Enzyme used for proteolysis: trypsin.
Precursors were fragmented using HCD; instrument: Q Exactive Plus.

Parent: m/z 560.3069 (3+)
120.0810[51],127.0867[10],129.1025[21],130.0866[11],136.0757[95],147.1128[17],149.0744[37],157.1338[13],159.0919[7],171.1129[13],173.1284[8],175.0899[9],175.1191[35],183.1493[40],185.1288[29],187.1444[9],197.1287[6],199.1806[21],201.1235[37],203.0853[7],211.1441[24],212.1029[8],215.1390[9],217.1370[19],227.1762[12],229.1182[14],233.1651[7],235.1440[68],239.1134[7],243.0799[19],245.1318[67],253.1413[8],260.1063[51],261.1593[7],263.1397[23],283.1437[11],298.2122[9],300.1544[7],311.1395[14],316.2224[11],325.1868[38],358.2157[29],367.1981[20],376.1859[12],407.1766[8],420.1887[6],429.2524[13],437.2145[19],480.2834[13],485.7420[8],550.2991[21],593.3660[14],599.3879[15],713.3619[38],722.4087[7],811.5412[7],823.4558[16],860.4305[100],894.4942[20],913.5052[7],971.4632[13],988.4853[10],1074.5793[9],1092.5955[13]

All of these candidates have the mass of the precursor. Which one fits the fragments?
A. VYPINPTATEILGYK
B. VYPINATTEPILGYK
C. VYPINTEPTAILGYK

Candidate A. How many b and y ions match? 9 for A, 6 for B and 6 for C.

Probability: 99%
Marked peaks: immonium Y = 136.0757, a2 = 235.1440, b2-H2O = 245.1318, internal PIN = 325.1868, b2 = 263.1397, y1-H2O = 129.1025, y8 = 894.4942, y3 = 367.1981, y1 = 147.1128, y7 = 823.4558, y5 = 593.3660, y10 = 1092.5955, y4 = 480.2834, y1-NH3 = 130.0866, y10-H2O = 1074.5793, y6 = 722.4087